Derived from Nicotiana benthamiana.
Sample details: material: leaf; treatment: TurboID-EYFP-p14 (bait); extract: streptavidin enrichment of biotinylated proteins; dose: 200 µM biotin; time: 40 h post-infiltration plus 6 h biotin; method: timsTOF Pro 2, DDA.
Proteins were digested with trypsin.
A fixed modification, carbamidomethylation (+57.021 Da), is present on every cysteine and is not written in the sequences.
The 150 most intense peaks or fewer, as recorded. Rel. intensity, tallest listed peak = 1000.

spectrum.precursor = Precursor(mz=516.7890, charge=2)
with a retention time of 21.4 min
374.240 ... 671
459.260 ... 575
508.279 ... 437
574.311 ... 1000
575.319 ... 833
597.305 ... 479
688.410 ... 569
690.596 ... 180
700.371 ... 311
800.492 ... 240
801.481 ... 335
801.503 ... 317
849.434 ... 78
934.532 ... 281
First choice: TMLLAEQVK [high]
Chemical formula: C45H81N11O14S; Calculated monoisotopic mass: 1031.5685 Da; Matched intensity: 46%; Backbone bonds with an ion: 3 of 8; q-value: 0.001; Order taken from the database: T1-M2, A5-E6, Q7-K9
Peak identities:
y3 374.240
b4 459.260
p-NH3(2+) 508.279
y5 574.311
y7 800.492